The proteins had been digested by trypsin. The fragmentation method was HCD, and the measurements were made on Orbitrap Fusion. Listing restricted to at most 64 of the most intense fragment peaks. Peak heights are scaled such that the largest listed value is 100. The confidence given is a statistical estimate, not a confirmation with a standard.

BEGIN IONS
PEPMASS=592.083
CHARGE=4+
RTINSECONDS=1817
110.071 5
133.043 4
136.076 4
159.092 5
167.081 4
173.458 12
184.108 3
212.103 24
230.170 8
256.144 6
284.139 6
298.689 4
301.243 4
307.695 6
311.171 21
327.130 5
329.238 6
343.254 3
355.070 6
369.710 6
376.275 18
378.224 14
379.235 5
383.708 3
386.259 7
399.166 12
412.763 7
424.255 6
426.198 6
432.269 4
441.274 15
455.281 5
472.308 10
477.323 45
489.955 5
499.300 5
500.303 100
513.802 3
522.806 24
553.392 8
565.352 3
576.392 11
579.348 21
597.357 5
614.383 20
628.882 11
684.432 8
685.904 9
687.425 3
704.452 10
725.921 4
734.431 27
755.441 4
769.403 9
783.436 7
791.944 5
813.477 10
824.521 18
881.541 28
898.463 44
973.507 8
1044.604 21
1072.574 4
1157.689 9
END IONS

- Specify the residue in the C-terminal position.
  Lysine, i.e. K.

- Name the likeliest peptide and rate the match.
  [TMT6plex]-VGNPWDPNVLYGPLHTK[TMT6plex] 0.99

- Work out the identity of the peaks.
  376.275 (y1) | 477.323 (y2) | 614.383 (y3) | 307.695 (y3++) | 824.521 (y5) | 412.763 (y5++) | 881.541 (y6) | 441.274 (y6++) | 1044.604 (y7) | 522.806 (y7++) | 1157.689 (y8) | 579.348 (y8++) | 628.882 (y9++) | 685.904 (y10++) | 734.431 (y11++) | 489.955 (y11+++) | 791.944 (y12++) | 329.238 (b1) | 386.259 (b2) | 500.303 (b3) | 597.357 (b4) | 783.436 (b5) | 898.463 (b6) | 298.689 (y3-H2O++) | 432.269 (y6-H2O++) | 513.802 (y7-H2O++) | 725.921 (y11-NH3++) | 301.243 (a1) | 472.308 (a3) | 755.441 (a5) | 184.108 (int(NP-CO)) | 212.103 (int(NP)) | 256.144 (int(PW-CO)) | 284.139 (int(PW)) | 311.171 (int(PNV)) | 327.130 (int(DPN)) | 399.166 (int(PWD)) | 424.255 (int(PNVL)) | 426.198 (int(DPNV)) | 110.071 (immonium H) | 136.076 (immonium Y) | 159.092 (immonium W) | 230.170 (intact tag)
Probably mixed in: [TMT6plex]-LPLMEC[Carbamidomethyl]VQVTK[TMT6plex] (3+), giving 553.392 (b3) | 576.392 (y3) | 684.432 (b4) | 704.452 (y4) | 813.477 (b5) | 973.507 (b6) | 1072.574 (b7)